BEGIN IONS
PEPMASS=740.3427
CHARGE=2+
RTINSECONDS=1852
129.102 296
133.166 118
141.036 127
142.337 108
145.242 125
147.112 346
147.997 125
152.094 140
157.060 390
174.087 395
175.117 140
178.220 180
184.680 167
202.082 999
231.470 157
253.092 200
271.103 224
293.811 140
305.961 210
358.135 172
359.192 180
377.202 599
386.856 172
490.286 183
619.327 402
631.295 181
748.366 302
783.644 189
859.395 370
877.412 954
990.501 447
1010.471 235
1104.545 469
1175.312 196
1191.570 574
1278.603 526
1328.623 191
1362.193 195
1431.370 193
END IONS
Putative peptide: NSSSNLEEEITEK - 0.99
Elemental formula: C59H98N16O28 | Mass error: -1.9 ppm | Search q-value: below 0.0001 | Protein: Uncharacterized protein (Fjoh_0733, A5FLZ5) | Organism: Flavobacterium johnsoniae | Residues the ladder does not order: N1-S2, T11-E12
Peaks accounted for:
y1-H2O: 129.102
y1: 147.112
a2: 174.087
b2: 202.082
b3-H2O: 271.103
b4-H2O: 358.135
y3-H2O: 359.192
y3: 377.202
y4: 490.286
y5: 619.327
y11-NH3 2+: 631.295
y6: 748.366
y7-H2O: 859.395
y7: 877.412
y8: 990.501
y9: 1104.545
y10: 1191.570
y11: 1278.603

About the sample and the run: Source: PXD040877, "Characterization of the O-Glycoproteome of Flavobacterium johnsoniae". The sample was sourced from Flavobacterium johnsoniae UW101. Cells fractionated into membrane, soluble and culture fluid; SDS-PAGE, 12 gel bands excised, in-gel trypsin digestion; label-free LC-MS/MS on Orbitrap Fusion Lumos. Conditions of this sample: strain: UW101; extract: SDS-PAGE gel bands, trypsin digest. Proteins were cut into peptides with trypsin. Data acquired on Orbitrap Fusion Lumos.